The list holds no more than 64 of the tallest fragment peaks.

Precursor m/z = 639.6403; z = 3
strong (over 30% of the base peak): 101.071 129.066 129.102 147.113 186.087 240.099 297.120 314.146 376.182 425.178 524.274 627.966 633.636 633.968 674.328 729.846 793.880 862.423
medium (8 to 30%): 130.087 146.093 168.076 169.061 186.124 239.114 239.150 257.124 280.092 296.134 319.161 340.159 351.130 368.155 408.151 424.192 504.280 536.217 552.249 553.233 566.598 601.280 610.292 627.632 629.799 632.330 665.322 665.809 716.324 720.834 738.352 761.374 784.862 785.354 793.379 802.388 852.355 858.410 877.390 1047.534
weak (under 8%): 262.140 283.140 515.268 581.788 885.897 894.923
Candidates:
1. QGQQQAGGDGKTEQKGGDK [secure]
Modified residues: none
Molecular formula: C75H125N27O32
Monoisotopic mass: 1915.8984 Da
Mass error: +0.4 ppm
Explained intensity: 81%
Bond coverage: 16 of 18
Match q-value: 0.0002
Protein: Isoform 2 of Heterogeneous nuclear ribonucleoprotein U (HNRNPU, Q00839-2)
Protein's organism: Homo sapiens
Order taken from the database: A6-G7, G10-K11
Identified fragments: 129.10: y1-H2O, 297.12: b3-NH3, 674.33: y14++, 633.97: prec-NH3+++, 524.27: y10++, 862.42: y8, 633.64: prec-H2O+++, 729.85: y15-NH3++, 101.07: a1, 376.18: y4, 314.15: b3, 793.88: y16-NH3++, 186.09: b2, 425.18: b4-NH3, 129.07: internal-AG, 147.11: y1, 169.06: b2-NH3, 186.12: internal-GK, 257.12: internal-QQ, 629.80: y13-H2O++, 168.08: b2-H2O, 852.36: b9-H2O, 738.35: y15++, 610.29: y12++, 553.23: b5-NH3, 665.32: y14-H2O++, 761.37: y7, 632.33: y6, 424.19: b4-H2O, 665.81: y14-NH3++, 130.09: y1-NH3, 793.38: y16-H2O++, 319.16: y3, 552.25: b5-H2O, 1047.53: y10, 802.39: y16++, 504.28: y5, 296.13: b3-H2O, 877.39: b18-NH3++, 581.79: y11++, 885.90: b18++, 515.27: y10-H2O++, 894.92: y18++, 262.14: y2

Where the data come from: This sample is of Homo sapiens origin. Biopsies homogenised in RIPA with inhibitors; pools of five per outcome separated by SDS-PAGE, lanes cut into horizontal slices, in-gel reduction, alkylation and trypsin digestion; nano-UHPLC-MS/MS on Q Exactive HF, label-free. Conditions of this sample: run type: fraction series; material: kidney cortex biopsy, pooled; fraction: gel slice 07. The peptides result from digestion with trypsin. The mass spectrometer was Q Exactive HF.